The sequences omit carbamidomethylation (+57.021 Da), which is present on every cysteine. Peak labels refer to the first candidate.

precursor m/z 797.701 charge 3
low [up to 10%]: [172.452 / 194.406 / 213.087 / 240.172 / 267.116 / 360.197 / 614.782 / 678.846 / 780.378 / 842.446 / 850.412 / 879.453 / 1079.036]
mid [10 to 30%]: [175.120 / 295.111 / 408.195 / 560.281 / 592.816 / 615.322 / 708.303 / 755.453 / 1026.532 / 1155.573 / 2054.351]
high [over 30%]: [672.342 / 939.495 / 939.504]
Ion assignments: 175.120 [y1 +R] | 360.197 [y3 +GQ] | 615.322 [y6 +GPT] | 672.342 [y7 +G] | 842.446 [y9 +GI] | 939.504 [y10 +P] | 1026.532 [y11 +S] | 1155.573 [y12 +E] | 295.111 [b2 +M[+15.9949]F] | 408.195 [b3 +I] | 708.303 [b6 +NAD] | 267.116 [a2] | 213.087 [internal DP]
Putative peptide: M[+15.9949]FINADPDAGTSESPGIGGPTGQR
Confidence: probable
PTMs: oxidation on M1
Explained intensity: 58%
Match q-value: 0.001
Order not shown by the fragments: M1-F2, N4-D6, P7-S12, G16-I17, G19-T21, G22-Q23

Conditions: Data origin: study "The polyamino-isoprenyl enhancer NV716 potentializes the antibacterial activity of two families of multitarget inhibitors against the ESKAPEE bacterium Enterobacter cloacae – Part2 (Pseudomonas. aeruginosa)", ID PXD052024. Organism(s): Pseudomonas aeruginosa BWHPSA046. Experimental condition: strain: PAO1; material: total cell lysate; extract: streptavidin enrichment of desthiobiotin-clicked proteins. Enzyme used for proteolysis: trypsin. The mass spectrometer was Q Exactive Plus. Multiply charged fragments may be listed at their singly charged m/z, since the data were charge-deconvoluted.